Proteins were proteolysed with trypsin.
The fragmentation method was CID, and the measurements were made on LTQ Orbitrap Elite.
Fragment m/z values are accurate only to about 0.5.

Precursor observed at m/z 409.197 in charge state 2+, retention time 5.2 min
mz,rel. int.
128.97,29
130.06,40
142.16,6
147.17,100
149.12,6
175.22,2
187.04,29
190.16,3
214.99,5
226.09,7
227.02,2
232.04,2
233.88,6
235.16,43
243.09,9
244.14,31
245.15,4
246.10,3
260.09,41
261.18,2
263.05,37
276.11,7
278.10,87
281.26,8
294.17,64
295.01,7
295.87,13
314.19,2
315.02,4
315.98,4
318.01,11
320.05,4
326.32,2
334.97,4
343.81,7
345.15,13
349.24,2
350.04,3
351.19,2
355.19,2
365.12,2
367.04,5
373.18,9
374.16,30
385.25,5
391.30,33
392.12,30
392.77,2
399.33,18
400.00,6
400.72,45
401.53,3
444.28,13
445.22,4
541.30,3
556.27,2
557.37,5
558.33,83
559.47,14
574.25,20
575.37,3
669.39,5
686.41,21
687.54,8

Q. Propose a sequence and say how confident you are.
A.
* MQNAEPK [90%]

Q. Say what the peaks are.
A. 147.17 is y1 | 558.33 is y5 | 260.09 is b2 | 130.06 is y1-17 | 244.14 is y2 | 374.16 is b3 | 686.41 is y6 | 574.25 is b5 | 559.47 is y5 M+1 | 444.28 is y4 | 243.09 is b2-17 | 373.18 is y3 | 687.54 is y6 M+1 | 669.39 is y6-17 | 445.22 is b4 | 575.37 is b5 M+1 | 541.30 is y5-17 | 232.04 is a2 | 355.19 is y3-18 | 556.27 is b5-18